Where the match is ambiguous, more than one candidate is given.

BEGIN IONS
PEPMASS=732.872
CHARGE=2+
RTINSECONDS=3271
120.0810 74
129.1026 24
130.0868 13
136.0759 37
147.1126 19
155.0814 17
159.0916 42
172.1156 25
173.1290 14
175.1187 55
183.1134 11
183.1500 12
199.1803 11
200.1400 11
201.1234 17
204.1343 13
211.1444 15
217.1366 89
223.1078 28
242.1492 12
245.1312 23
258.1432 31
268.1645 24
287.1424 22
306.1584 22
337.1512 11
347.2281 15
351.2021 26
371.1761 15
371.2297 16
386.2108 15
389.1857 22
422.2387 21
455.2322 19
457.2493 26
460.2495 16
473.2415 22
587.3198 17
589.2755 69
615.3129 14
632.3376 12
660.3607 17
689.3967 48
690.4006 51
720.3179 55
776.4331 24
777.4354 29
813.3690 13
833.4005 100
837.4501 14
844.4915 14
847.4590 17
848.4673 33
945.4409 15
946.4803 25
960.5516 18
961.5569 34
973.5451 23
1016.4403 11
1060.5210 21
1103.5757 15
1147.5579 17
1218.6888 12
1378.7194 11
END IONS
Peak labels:
| m/z | ion |
|---|---|
| 120.0810 | imm F |
| 175.1187 | y1 |
| 306.1584 | y2 |
| 589.2755 | y5 |
| 615.3129 | b6-NH3 |
| 632.3376 | b6 |
| 720.3179 | y6 |
| 833.4005 | y7 |
| 946.4803 | y8 |
| 1060.5210 | y9 |
| 1147.5579 | y10 |
Proposed peptides: {"LGFSNIIMPGEMR": "99%"}
Modifications: none | Elemental formula: C64H105N17O18S2 | Calculated monoisotopic mass: 1463.7265 Da | Intensity explained: 29% | Cleavages seen: 8 of 12 | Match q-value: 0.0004 | From protein: Dedicator of cytokinesis protein 4 (DOCK4, Q8N1I0) | Protein positions: 389-401 | Protein's organism: Homo sapiens | Residues whose order the peaks leave open: L1-F3, P9-E11

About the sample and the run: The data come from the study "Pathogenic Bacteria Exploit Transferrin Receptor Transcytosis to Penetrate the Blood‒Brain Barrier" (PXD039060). Derived from Homo sapiens. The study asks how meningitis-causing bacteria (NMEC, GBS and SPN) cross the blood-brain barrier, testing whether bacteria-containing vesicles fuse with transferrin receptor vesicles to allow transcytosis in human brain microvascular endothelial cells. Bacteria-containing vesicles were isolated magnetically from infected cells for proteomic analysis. Sample conditions: strain: HBMEC (human brain microvascular endothelial cells). Cleaved with trypsin. Fragment spectra were generated by HCD and measured on Q Exactive HF.